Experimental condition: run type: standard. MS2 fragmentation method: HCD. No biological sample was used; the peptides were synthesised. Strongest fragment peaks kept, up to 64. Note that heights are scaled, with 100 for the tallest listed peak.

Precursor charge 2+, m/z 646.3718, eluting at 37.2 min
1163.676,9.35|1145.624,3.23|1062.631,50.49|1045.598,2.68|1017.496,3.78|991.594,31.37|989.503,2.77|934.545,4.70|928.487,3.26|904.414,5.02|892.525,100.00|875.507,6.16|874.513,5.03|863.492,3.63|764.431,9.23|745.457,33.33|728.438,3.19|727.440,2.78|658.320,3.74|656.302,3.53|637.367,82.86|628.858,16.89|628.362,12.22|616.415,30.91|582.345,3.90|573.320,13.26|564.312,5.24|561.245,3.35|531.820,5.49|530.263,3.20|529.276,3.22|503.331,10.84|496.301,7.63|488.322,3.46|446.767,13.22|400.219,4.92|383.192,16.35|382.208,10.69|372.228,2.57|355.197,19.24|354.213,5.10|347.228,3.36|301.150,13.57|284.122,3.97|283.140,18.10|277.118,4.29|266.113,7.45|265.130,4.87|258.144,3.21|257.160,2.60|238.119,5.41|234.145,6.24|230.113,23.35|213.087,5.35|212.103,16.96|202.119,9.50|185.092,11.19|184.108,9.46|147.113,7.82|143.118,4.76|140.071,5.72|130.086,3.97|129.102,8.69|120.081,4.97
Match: QTAVFEIRLSK (99%)
Chemical formula: C58H98N16O17
Error: -0.4 ppm
Explained intensity: 80%
Bonds covered: 10 of 10
Precursor neutral mass: 1290.729 Da
Labelled peaks: {"120.081": "imm F", "129.102": "y1-H2O+", "130.086": "y1-NH3+", "147.113": "y1+", "202.119": "a2+", "212.103": "b2-H2O+", "213.087": "b2-NH3+", "230.113": "b2+", "234.145": "y2+", "277.118": "int(FE)", "283.140": "b3-H2O+", "284.122": "b3-NH3+", "301.150": "b3+", "347.228": "y3+", "372.228": "a4+", "382.208": "b4-H2O+", "383.192": "b4-NH3+", "400.219": "b4+", "446.767": "y7++", "496.301": "y8++", "503.331": "y4+", "529.276": "b5-H2O+", "530.263": "b5-NH3+", "531.820": "y9++", "564.312": "b10-H2O++", "573.320": "b10++", "582.345": "y10++", "616.415": "y5+", "637.367": "precursor-H2O++", "658.320": "b6-H2O+", "727.440": "y6-H2O+", "745.457": "y6+", "874.513": "y7-H2O+", "875.507": "y7-NH3+", "892.525": "y7+", "928.487": "b8-NH3+", "991.594": "y8+", "1045.598": "y9-NH3+", "1062.631": "y9+", "1145.624": "b10+", "1163.676": "y10+"}